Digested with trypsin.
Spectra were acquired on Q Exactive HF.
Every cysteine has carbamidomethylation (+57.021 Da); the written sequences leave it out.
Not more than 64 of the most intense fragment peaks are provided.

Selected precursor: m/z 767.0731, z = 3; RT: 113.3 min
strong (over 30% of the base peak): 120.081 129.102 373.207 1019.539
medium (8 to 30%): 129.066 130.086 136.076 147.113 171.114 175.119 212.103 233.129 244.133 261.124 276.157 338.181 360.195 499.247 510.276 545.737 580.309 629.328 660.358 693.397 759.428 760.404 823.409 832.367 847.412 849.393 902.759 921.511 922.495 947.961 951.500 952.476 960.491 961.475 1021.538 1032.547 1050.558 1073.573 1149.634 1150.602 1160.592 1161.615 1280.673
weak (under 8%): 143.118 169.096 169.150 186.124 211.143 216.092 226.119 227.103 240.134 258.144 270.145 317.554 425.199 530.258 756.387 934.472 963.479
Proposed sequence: LGFGSFVDKVVMPYVSTVPEK
How sure: 0.99
Modified residues: none | Molecular formula: C108H167N23O30S | Calculated mass: 2298.1970 Da | Precursor error: +0.2 ppm | Intensity explained: 62% | Cleavages seen: 12 of 20 | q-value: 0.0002 | Neutral mass: 2298.197 Da | Residues whose order the peaks leave open: L1-G2, F3-D8, S16-V18
Peak labels: 120.081 immonium F | 129.102 y1-H2O | 130.086 y1-NH3 | 136.076 immonium Y | 143.118 a2 | 147.113 y1 | 171.114 b2 | 227.103 int. PE | 233.129 int. PY-CO | 258.144 y2-H2O | 261.124 int. PY | 276.157 y2 | 360.195 int. PYV | 373.207 y3 | 510.276 y9++ | 660.358 y6 | 759.428 y7 | 823.409 b8 | 922.495 y8 | 934.472 b9-NH3 | 951.500 b9 | 1019.539 y9 | 1032.547 b10-H2O | 1050.558 b10 | 1149.634 b11 | 1150.602 y10 | 1280.673 b12